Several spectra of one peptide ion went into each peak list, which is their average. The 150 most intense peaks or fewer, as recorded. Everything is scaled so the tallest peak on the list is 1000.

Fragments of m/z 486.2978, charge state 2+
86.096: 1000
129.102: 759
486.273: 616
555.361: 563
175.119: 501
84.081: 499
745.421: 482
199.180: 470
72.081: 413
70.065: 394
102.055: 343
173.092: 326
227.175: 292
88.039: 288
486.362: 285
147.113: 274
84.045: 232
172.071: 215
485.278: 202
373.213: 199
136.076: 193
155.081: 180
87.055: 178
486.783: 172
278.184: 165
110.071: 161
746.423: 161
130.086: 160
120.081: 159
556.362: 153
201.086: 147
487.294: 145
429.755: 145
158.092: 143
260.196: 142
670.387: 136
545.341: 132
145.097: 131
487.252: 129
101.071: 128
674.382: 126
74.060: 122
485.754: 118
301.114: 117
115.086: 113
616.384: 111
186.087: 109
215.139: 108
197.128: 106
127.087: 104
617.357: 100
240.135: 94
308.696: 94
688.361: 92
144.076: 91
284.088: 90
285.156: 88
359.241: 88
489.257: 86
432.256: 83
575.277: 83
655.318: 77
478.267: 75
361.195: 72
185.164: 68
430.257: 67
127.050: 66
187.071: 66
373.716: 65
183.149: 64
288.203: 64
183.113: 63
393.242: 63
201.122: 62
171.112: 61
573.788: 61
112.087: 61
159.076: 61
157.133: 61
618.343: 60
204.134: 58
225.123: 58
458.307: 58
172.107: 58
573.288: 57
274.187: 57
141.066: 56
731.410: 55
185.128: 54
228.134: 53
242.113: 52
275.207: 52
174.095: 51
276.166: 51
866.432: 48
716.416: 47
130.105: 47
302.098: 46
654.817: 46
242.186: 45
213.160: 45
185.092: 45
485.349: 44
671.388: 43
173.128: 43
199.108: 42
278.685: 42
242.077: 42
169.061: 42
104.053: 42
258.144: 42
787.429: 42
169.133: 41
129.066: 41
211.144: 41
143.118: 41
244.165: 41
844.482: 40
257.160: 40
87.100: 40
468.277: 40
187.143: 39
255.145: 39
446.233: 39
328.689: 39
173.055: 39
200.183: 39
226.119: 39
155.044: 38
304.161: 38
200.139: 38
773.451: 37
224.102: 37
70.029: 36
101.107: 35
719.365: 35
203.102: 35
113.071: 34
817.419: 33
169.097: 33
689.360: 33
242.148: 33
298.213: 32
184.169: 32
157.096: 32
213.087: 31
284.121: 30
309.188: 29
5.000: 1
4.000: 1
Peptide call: LLAEIKER
Certainty: 0.99
Runners-up: none
PTMs: none
Matched intensity: 30%
Bond coverage: 7 of 7
From protein: Cytidylate kinase (cmk, P0A6I0)
Organism: Escherichia coli
Peaks accounted for: 175.119 y1, 304.161 y2, 432.256 y3, 545.341 y4, 674.382 y5, 745.421 y6, 373.213 y6 2+, 429.755 y7 2+, 227.175 b2, 298.213 b3, 158.092 y1-NH3, 328.689 y5-H2O 2+, 199.180 a2, 84.045 imm(E-H2O), 84.081 imm(K-NH3), 86.096 imm(L/I), 101.107 imm(K), 102.055 imm(E), 112.087 imm(R-NH3), 87.100 imm(L/I) iso1, 200.183 a2 iso1, 373.716 y6 2+ iso1, 430.257 y7 2+ iso1, 746.423 y6 iso1

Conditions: Source species: Escherichia coli. Fragmentation method: HCD.